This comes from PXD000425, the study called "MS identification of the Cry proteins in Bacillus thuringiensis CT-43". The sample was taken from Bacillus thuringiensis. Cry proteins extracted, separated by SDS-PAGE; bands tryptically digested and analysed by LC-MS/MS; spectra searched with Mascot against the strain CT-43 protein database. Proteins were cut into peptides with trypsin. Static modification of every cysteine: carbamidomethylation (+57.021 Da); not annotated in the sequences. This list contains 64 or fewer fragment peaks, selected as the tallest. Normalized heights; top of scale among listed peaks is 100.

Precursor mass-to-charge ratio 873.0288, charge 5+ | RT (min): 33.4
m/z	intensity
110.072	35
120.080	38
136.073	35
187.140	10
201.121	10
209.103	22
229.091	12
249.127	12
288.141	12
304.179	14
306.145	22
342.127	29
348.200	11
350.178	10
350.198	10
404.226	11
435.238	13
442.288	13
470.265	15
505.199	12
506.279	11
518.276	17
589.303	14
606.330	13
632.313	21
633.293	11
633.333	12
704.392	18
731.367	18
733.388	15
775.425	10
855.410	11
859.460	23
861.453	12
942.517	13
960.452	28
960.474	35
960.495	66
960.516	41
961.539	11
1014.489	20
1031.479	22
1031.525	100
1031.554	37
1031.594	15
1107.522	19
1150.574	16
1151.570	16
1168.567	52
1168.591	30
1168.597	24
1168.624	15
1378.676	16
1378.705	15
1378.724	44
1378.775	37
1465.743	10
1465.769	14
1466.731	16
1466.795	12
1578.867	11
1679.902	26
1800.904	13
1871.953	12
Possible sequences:
1. KDNIYAANENGTM[Oxidation]IHLAPEDYTGFTISPIHATQVNNQTR, likely, 70%
2. KNNIYAANENGTM[Oxidation]IHLAPEDYTGFTISPIHATQVNNQTR with an M+1 precursor, unlikely, 20%
More than one peptide fits the precursor and some of the fragments.
Fragment assignments (first sequence):
110.072: immonium H
120.080: immonium F
306.145: int(YAA)
404.226: y3
435.238: int(SPIH)
505.199: int(PEDY)
518.276: y4
632.313: y5
731.367: y6
733.388: y13^2
960.495: y8
1014.489: y9-NH3
1031.525: y9
1107.522: b20^2
1150.574: y10-H2O
1151.570: y10-NH3
1168.591: y10
1378.724: y12
1465.743: y13
1578.867: y14
1679.902: y15